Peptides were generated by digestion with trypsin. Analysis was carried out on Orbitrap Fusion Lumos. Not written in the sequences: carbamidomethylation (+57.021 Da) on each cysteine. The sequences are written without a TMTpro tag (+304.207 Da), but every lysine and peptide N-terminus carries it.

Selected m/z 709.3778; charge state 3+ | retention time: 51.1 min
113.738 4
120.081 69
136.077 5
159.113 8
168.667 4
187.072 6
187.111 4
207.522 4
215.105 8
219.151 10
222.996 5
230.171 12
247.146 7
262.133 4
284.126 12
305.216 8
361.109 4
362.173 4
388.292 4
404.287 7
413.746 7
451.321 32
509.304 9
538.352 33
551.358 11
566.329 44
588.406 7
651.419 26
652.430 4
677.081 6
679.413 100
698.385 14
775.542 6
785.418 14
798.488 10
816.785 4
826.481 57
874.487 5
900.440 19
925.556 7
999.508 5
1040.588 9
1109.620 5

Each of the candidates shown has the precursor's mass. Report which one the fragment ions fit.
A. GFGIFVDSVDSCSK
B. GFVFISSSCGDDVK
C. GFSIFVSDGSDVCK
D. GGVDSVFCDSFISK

Option A, GFGIFVDSVDSCSK.

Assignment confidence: 99%
Fragment assignments:
b4: 679.41
Imm-F: 120.08
b5: 826.48
b3: 566.33
y2: 538.35
y1: 451.32
a4: 651.42
y5: 900.44
y3: 698.39
y4: 785.42
a5: 798.49
internal-FV-CO: 219.15
b2: 509.30
b7: 1040.59
internal-VD: 215.11
tag ion: 305.22
internal-FV: 247.15
b6: 925.56
y6: 999.51
internal-FVD: 362.17